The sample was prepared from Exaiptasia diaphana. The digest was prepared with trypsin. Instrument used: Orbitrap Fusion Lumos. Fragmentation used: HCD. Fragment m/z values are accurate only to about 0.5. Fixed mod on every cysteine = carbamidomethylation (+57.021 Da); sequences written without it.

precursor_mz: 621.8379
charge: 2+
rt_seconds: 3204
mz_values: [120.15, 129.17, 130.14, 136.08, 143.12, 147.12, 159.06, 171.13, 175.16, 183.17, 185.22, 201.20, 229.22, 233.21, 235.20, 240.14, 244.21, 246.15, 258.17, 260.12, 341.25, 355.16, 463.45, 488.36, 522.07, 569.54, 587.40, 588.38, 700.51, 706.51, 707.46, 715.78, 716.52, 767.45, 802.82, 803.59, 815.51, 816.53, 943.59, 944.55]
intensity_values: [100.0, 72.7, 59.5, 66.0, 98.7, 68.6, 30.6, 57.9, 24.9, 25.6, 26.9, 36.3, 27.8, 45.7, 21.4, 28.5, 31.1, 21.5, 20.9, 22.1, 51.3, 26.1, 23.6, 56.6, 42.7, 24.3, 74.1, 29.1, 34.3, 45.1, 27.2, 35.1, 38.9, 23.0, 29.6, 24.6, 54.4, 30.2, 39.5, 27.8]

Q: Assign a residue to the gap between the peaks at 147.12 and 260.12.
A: The two peaks differ by 113.00; this matches leucine or isoleucine (L/I), residue mass 113.08.

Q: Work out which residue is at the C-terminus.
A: It is lysine (K).

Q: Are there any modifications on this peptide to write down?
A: Modifications to report: none.

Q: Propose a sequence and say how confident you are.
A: {"GLEQDIVNNLK": "99%"}

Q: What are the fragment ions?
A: 147.12 y1+ | 260.12 y2+ | 488.36 y4+ | 587.40 y5+ | 700.51 y6+ | 815.51 y7+ | 943.59 y8+ | 171.13 b2+ | 129.17 y1-H2O+ | 463.45 y8-H2O++ | 143.12 a2+ | 588.38 y5+ iso1 | 816.53 y7+ iso1 | 944.55 y8+ iso1

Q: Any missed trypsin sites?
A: None.